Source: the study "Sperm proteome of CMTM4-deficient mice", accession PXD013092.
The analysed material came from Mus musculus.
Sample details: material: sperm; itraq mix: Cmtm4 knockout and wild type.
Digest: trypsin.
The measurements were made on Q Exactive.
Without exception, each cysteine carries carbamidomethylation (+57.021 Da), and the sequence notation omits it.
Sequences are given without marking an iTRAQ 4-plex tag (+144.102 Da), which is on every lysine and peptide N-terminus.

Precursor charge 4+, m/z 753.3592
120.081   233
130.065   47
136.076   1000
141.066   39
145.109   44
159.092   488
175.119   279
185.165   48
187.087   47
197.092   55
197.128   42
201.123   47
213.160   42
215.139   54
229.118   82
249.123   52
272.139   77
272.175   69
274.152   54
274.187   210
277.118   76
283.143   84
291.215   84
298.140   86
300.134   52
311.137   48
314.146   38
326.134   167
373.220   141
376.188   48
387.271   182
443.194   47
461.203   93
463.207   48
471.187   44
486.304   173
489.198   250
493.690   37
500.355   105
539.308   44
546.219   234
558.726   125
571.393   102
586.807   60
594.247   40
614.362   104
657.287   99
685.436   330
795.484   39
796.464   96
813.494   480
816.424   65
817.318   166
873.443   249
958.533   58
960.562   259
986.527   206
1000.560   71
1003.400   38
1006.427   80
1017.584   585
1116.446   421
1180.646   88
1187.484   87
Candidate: EVIQSDGLWLVEFYAP(ox)WCGHCQR
Confidence: 0.85
Other contenders: EVIQSDGLWLVEFYAPW(ox)CGHCQR, probability 0.05
Localization is not certain.
Modified residues: oxidation on P16
Precursor mass error: +1.8 ppm
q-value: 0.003
Protein: Protein disulfide-isomerase A6 (Pdia6, Q922R8)
Position in protein: 38-60
Residues whose order the peaks leave open: S5-D6, W9-Y14, G19-H20, C21-Q22
Peak annotations (best match): immonium F (120.081), immonium Y (136.076), intact tag (145.109), immonium W (159.092), y1 (175.119), int(VI-CO) (185.165), int(VE-CO) (201.123), int(VI) (213.160), int(VE) (229.118), int(EF-CO) (249.123), int(P(ox)W-CO) (272.139), b1 (274.152), int(EF) (277.118), int(FY-CO) (283.143), int(P(ox)W) (300.134), int(FY) (311.137), b2 (373.220), int(VEF) (376.188), y3 (463.207), b3 (486.304), y7-NH3^2 (493.690), y8^2 (558.726), y9^2 (594.247), b4 (614.362), y5 (657.287), b6 (816.424), y6 (817.318), b7 (873.443), a8 (958.533), b8 (986.527), y7 (1003.400), y8 (1116.446), y9 (1187.484)